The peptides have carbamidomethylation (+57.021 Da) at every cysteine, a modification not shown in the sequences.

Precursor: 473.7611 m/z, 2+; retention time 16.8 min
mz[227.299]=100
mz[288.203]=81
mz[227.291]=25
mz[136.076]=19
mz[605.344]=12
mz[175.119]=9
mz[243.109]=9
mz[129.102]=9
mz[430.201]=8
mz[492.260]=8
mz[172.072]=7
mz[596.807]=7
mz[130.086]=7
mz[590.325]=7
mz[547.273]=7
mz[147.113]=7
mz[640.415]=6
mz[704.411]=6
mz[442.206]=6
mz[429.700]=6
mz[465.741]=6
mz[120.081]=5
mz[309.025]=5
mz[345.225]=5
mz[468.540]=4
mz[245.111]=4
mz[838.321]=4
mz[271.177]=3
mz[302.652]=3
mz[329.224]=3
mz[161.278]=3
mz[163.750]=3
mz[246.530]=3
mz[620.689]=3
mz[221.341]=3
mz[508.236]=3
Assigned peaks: {"605.344": "y5", "175.119": "y1", "243.109": "b3", "492.260": "y4", "172.072": "b2", "640.415": "y6-CH4SO", "704.411": "y6", "345.225": "y3"}
Ranked matches:
#1 NGAVIM[+15.9949]AVR - 90%
Mods: oxidation on M6 | Mass error: +1.1 ppm | Matched intensity: 15% | Bond coverage: 6 of 8 | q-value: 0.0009 | From protein: Peroxiredoxin-like 2A (PRXL2A, Q9BRX8) | Residues: 73-81 | Observed mass: 945.508 Da

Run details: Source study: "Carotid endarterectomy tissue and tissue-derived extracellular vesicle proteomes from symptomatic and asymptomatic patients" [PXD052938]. The sample comes from Homo sapiens. The peptides come from proteins digested with trypsin. The peptide ions were fragmented by HCD; the mass spectrometer was Orbitrap Exploris 480.